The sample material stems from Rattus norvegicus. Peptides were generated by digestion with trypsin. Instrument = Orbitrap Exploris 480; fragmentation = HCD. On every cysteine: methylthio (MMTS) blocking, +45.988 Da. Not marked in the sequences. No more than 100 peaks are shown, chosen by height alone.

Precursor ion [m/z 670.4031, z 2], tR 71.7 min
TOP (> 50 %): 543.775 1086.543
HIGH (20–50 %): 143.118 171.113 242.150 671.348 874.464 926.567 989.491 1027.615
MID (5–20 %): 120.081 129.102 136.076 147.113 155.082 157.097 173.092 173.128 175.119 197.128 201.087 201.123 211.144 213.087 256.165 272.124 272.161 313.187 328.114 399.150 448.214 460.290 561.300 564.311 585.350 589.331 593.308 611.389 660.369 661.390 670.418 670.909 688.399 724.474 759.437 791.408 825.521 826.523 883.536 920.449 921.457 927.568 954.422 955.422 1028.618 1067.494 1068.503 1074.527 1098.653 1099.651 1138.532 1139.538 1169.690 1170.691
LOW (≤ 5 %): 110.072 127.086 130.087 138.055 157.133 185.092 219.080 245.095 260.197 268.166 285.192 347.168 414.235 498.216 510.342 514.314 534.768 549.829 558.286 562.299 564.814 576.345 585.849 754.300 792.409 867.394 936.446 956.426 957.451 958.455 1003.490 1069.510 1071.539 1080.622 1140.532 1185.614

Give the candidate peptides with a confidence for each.
GLAATTTITHLLK, probability 99%

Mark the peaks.
b3 (242.150), y9 (1027.615), b2 (171.113), a2 (143.118), y8 (926.567), y1-H2O (129.102), y10 (1098.653), y7 (825.521), y9 M+1 (1028.618), y11 (1169.690), y1 (147.113), y8 M+1 (927.568), y5 (611.389), y6 (724.474), y10 M+1 (1099.651), precursor-H2O(2+) (661.390), y11(2+) (585.350), y11 M+1 (1170.691), y7 M+1 (826.523), b4 (313.187), y10(2+) (549.829), y9(2+) (514.314), y11(2+) M+1 (585.849), y2 (260.197), y4 (510.342), y1-NH3 (130.087), a4 (285.192), imm(H) (110.072), b5 (414.235), y11-H2O(2+) (576.345)
Probable second peptide in the scan: GVVPDDAVETLAR, 2+, precursor 671.36. Ions: b2 (157.097), y1 (175.119), b3 (256.165), y4 (460.290), y5 (589.331), y6 (688.399), y7 (759.437), y8 (874.464), y9 (989.491), y10 (1086.543), y11 (1185.614)